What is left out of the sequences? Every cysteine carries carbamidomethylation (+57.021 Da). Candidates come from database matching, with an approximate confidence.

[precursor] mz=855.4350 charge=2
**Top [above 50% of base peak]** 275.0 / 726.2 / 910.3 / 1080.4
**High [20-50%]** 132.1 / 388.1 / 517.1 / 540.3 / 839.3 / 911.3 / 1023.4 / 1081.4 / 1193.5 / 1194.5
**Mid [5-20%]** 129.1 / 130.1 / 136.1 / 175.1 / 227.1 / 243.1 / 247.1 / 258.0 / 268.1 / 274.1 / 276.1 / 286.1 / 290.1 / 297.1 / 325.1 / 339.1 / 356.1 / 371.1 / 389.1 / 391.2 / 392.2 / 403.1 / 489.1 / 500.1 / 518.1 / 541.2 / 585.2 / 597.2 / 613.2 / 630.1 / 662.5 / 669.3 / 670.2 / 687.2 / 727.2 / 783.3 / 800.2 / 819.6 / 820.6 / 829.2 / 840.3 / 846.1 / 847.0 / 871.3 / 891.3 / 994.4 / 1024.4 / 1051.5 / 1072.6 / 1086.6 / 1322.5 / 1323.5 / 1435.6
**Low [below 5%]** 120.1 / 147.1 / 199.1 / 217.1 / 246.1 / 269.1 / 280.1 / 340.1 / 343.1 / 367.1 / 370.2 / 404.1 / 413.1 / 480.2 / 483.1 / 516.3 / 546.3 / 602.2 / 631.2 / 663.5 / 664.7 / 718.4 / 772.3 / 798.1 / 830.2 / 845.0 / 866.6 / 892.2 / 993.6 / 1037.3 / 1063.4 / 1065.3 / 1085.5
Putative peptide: NCLELGLAIGEHLDR, near certain
Precursor error: -0.7 ppm | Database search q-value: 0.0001 | Protein match: Ribosomal RNA-processing protein 42 (Rrp42, Q29QQ9) | Residues: 257-271 | Species: Drosophila melanogaster | Precursor neutral mass: 1708.855 Da | Order taken from the database: N1-C2, G10-E11
Peaks accounted for: 175.1 (y1), 247.1 (a2), 258.0 (b2-NH3), 275.0 (b2), 290.1 (y2), 370.2 (b3-H2O), 371.1 (b3-NH3), 388.1 (b3), 389.1 (b3 isotope), 403.1 (y3), 404.1 (y3 isotope), 489.1 (a4), 500.1 (b4-NH3), 517.1 (b4), 518.1 (b4 isotope), 540.3 (y4), 541.2 (y4 isotope), 597.2 (y11(2+)), 602.2 (a5), 613.2 (b5-NH3), 630.1 (b5), 631.2 (b5 isotope), 669.3 (y5 or b6-H2O), 670.2 (b6-NH3), 687.2 (b6), 718.4 (y13(2+)), 726.2 (y6), 727.2 (y6 isotope), 783.3 (b7-NH3), 800.2 (b7), 839.3 (y7), 840.3 (y7 isotope), 871.3 (b8), 910.3 (y8), 911.3 (y8 isotope), 1023.4 (y9), 1063.4 (y10-NH3), 1080.4 (y10), 1081.4 (y10 isotope), 1193.5 (y11), 1194.5 (y11 isotope), 1322.5 (y12), 1323.5 (y12 isotope), 1435.6 (y13)

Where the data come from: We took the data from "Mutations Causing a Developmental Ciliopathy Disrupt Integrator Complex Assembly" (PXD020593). Species in the dataset: Drosophila melanogaster and Homo sapiens. Experimental condition: strain: S2. The enzyme used for digestion was trypsin. The instrument used was Orbitrap Fusion. Fragment masses are of low resolution, good to about 0.5 m/z.